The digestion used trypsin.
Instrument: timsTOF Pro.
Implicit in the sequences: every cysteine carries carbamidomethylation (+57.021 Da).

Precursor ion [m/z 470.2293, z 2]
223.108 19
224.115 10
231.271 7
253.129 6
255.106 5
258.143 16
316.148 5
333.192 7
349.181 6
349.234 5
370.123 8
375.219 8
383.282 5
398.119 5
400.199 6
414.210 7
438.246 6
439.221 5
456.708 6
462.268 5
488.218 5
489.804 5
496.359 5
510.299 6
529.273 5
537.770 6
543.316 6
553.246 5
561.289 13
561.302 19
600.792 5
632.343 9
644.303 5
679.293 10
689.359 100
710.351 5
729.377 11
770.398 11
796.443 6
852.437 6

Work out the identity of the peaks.
223.108,a2
258.143,y2-H2O
375.219,y3
414.210,GAWV internal
561.302,y4
632.343,y5
689.359,y6
852.437,y7

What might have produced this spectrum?
* SYGAWVEK, very strong

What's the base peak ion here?
Identity of m/z 689.359: y6 - the last 6 residues (GAWVEK), charge 1+.

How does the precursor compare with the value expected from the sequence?
Calculation gives m/z 470.2322, hence an error of -6.1 ppm.

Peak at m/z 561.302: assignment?
Identity of m/z 561.302: y4 - the last 4 residues (WVEK), charge 1+.